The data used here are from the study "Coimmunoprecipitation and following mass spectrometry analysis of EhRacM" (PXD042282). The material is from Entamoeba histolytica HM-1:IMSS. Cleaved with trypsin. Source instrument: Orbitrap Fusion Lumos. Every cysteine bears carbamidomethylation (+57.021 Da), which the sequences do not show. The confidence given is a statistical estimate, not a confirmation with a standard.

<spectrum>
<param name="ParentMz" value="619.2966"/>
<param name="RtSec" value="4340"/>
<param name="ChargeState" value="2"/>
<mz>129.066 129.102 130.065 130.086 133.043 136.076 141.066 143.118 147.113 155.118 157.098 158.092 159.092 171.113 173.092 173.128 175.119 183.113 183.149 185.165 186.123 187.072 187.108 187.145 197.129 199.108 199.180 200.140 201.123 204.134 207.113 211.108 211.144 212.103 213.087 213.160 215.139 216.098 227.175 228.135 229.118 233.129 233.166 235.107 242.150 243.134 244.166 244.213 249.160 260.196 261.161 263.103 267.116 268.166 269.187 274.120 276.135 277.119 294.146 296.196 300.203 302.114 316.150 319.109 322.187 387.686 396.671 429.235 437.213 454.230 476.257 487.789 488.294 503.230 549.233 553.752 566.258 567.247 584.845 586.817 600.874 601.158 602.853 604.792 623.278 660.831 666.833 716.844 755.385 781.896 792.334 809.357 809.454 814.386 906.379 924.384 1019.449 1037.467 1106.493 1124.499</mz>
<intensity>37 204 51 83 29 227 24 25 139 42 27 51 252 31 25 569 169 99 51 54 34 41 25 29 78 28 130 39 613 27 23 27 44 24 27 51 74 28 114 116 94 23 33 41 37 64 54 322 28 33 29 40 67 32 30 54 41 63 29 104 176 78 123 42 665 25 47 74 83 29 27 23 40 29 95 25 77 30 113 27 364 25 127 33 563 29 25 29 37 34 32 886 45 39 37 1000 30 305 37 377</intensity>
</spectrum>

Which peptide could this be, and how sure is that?
LSIDWGEDFR
Posterior probability: 0.99

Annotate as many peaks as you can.
175.119	y(1)
322.187	y(2)
437.213	y(3)
566.258	y(4)
623.278	y(5)
809.357	y(6)
924.384	y(7)
1037.467	y(8)
1124.499	y(9)
201.123	b(2)
429.235	b(4)
158.092	y(1)-NH3
549.233	y(4)-NH3
792.334	y(6)-NH3
396.671	y(6)-NH3^2+
906.379	y(7)-H2O
1019.449	y(8)-H2O
1106.493	y(9)-H2O
553.752	y(9)-H2O^2+
183.113	b(2)-H2O
296.196	b(3)-H2O
173.128	a(2)
187.072	int. GE
229.118	int. ID
235.107	int. DF-CO
263.103	int. DF
274.120	int. DW-CO
302.114	int. DW
316.150	int. SID
159.092	imm. W

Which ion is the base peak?
m/z 924.384 is labelled y(7), which refers to the last 7 residues (DWGEDFR), charge 1+.

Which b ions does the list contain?
b2 and b4.

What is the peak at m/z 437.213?
The signal at m/z 437.213 corresponds to y(3), namely the last 3 residues (DFR), charge 1+.